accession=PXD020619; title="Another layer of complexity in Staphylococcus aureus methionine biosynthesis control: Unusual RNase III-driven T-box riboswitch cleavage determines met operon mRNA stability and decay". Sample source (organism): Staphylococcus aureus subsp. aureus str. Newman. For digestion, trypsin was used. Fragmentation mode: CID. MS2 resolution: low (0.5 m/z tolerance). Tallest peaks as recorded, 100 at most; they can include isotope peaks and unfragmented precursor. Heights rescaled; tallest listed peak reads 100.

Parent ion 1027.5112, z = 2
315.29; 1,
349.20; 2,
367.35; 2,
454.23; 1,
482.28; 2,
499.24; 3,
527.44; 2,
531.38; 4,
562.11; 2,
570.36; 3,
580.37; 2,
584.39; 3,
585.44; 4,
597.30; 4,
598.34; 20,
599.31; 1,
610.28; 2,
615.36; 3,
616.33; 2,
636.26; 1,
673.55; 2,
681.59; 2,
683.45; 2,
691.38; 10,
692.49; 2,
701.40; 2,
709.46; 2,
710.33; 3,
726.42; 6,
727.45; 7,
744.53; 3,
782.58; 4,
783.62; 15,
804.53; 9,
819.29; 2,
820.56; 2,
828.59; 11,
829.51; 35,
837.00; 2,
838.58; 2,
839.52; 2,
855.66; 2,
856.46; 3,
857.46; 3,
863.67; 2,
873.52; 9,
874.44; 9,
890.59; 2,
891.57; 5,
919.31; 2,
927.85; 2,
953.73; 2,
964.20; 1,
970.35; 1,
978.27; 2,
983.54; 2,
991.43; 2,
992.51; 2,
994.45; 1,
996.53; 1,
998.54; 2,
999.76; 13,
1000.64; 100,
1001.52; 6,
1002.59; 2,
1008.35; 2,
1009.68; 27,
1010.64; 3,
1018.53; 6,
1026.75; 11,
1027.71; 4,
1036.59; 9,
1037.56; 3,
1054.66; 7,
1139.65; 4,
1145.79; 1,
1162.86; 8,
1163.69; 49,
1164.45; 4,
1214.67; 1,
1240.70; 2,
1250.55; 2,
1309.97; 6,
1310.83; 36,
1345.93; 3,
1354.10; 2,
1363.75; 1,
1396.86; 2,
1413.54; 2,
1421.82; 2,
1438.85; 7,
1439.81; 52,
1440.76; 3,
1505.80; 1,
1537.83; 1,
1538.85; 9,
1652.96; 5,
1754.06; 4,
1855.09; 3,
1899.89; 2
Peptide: QATTNVEFYPVLC[Carbamidomethyl]GTAFK[Label:13C(6)15N(2)] (0.99)
Mods: carbamidomethylation on C13 and a heavy SILAC label on K18
Molecular formula: C87[13C]6H140N20[15N]2O28S
Monoisotopic mass: 2053.0070 Da
Precursor error: +0.4 ppm
Matched intensity: 59%
Taxon: Staphylococcus aureus
Precursor neutral mass: 2053.008 Da
Labelled peaks:
b5-NH3 499.24
y5 531.38
b6-H2O 597.30
b6-NH3 598.34
b6-NH3 13C 599.31
b6 615.36
y6 691.38
y6 13C 692.49
b7-H2O 726.42
b7-NH3 727.45
b7 744.53
y7 804.53
b8-H2O 873.52
b8 891.57
y9-NH3 983.54
y9 1000.64
y9 13C 1001.52
precursor-H2O^2 1018.53
b9-H2O 1036.59
b9 1054.66
y10 1163.69
b11 1250.55
y11 1310.83
b12 1363.75
y12 1439.81
y12 13C 1440.76
b13-H2O 1505.80
y13 1538.85
y14 1652.96
y15 1754.06
y16 1855.09